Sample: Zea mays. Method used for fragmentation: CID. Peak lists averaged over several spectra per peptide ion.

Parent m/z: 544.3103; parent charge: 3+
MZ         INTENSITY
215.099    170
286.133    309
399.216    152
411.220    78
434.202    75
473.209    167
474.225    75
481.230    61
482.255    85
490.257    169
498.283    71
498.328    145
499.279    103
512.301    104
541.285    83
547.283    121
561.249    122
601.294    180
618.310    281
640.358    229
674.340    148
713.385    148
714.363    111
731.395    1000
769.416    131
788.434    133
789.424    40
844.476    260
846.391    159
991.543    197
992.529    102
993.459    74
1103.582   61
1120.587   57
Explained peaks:
mz,ion
490.257,y5
618.310,y6 +Q
731.395,y7 +L
844.476,y8 +I
991.543,y9 +F
215.099,b2 +VD
286.133,b3 +A
399.216,b4 +L
512.301,b5 +I
640.358,b6 +Q
713.385,y7-18
714.363,y7-17
769.416,b7-18
Putative peptide: VDALIQFILQQGASK
Match probability: 99%
Molecular formula: C74H123N19O22
Monoisotopic mass: 1629.9090 Da
Bonds covered: 9 of 14